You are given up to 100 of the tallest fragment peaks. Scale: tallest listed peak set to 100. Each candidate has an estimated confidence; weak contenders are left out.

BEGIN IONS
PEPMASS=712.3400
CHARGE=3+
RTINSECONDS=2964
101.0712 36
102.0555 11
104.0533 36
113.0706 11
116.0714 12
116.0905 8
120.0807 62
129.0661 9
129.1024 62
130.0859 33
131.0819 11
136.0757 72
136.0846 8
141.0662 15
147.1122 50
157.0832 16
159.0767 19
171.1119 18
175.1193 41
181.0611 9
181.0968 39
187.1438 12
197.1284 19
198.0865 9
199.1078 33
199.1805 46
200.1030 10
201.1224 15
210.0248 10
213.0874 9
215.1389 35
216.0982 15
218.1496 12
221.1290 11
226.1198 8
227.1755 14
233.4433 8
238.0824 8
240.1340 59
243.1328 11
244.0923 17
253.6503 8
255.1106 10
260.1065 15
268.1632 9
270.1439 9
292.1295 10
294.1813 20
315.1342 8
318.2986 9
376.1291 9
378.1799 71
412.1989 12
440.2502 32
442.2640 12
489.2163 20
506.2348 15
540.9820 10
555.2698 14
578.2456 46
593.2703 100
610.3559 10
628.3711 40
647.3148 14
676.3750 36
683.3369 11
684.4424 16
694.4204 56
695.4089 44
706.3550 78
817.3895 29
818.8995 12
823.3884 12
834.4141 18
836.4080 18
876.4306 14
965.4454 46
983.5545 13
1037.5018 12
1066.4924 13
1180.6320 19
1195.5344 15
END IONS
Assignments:
101.0712: Q immonium
104.0533: M immonium
129.1024: y1-H2O
130.0859: y1-NH3
131.0819: a2
141.0662: b2-H2O
147.1122: y1
159.0767: b2
201.1224: y2-NH3
218.1496: y2
240.1340: b3-H2O
376.1291: int(SQC[Carbamidomethyl])
378.1799: y3
440.2502: int(PTIQ)
489.2163: y4-NH3
506.2348: y4
593.2703: y5
706.3550: y6
817.3895: y7-NH3
834.4141: y7
965.4454: y8
Proposed sequence: ASVPTIQDQ[Deamidated]ASAMQLSQC[Carbamidomethyl]AK
Probability: 45%
Competing matches: ASVPTIQ[Deamidated]DQASAMQLSQC[Carbamidomethyl]AK (confidence 40%); anything else (confidence 15%)
Localization is not certain.
Source protein: Talin-1 (TLN1, Q9Y490)
Measured neutral mass: 2133.998 Da

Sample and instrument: Species sampled: Homo sapiens. Experimental condition: material: peripheral blood mononuclear cell culture supernatant; treatment: untreated control; extract: secreted proteins; method: Q Exactive shotgun proteomics. Digested with trypsin. The fragments were produced by HCD.